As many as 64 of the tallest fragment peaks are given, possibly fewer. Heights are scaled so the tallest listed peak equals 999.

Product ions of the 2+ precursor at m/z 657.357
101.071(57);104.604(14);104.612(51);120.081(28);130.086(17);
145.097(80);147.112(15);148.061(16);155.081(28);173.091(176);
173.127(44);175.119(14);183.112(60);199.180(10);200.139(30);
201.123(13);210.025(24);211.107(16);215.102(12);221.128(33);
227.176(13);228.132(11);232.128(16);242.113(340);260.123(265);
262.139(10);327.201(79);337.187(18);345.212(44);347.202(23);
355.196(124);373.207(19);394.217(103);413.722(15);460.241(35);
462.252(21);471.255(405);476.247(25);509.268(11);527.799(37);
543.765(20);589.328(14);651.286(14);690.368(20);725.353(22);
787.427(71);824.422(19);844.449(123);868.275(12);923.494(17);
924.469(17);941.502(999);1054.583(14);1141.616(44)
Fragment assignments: y(1) +R 175.119; y(3) +AT 347.202; y(4) +E 476.247; y(5) +L 589.328; y(7) +PT 787.427; y(7)++ 394.217; y(8) +G 844.449; y(9) +P 941.502; y(9)++ 471.255; y(10) +L 1054.583; y(10)++ 527.799; y(11) +S 1141.616; b(2) +TA 173.091; b(3) +S 260.123; b(4) +L 373.207; y(8)-H2O++ 413.722; y(9)-H2O 923.494; y(9)-NH3 924.469; y(9)-H2O++ 462.252; b(2)-H2O 155.081; b(3)-H2O 242.113; b(4)-H2O 355.196; b(6)-H2O 509.268; a(2) 145.097; a(3) 232.128; a(4) 345.212; int. SL-CO 173.127; int. SL-H2O 183.112; int. SL 201.123
Candidate sequences:
- TASLPGPTLEATR 99%
Modifications: none | Chemical formula: C56H96N16O20 | Protein match: Plastocyanin-like domain-containing protein (AXG93_2506s1070, A0A176VXY4) | Species: Marchantia polymorpha | Precursor neutral mass: 1312.699 Da | Residues the ladder does not order: T1-A2, P7-T8, A11-T12

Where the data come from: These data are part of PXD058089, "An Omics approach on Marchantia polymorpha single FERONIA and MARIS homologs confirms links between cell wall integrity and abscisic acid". Taxon: Marchantia polymorpha. Proteins were digested with trypsin. Instrument used: Q Exactive Plus. Fragmentation used: HCD.